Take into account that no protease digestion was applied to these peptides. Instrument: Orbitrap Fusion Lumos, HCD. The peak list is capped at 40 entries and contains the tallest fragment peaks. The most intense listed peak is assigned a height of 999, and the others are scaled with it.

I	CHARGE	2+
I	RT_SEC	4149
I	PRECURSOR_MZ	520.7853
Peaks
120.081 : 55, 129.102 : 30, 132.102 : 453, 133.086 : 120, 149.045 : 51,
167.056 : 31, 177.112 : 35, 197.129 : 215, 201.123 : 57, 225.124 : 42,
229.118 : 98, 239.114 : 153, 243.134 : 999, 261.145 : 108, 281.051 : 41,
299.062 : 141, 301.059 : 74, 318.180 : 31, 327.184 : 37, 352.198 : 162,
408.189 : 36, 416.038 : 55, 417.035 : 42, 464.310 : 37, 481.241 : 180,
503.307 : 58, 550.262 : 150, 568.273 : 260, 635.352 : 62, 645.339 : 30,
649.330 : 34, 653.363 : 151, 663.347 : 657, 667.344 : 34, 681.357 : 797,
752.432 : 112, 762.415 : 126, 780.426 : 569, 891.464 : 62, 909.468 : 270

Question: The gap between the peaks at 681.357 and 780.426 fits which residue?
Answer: Gap of 99.069 observed, consistent with residue mass 99.068 for valine (V).

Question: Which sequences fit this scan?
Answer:
1) THLESLVEL (confidence 0.99)

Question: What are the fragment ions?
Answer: y(1) = 132.102; int SL = 201.123; int VE = 229.118; b(2) = 239.114; y(2)-H2O = 243.134; y(2) = 261.145; b(3) = 352.198; b(4) = 481.241; b(5)-H2O = 550.262; b(5) = 568.273; a(6) = 653.363; b(6)-H2O = 663.347; b(6) = 681.357; a(7) = 752.432; b(7)-H2O = 762.415; b(7) = 780.426; b(8)-H2O = 891.464; b(8) = 909.468

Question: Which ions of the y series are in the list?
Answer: y1 and y2.

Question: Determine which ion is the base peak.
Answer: The ion at m/z 243.134 is y(2)-H2O, corresponding to the last 2 residues (EL), charge 1+ after loss of water.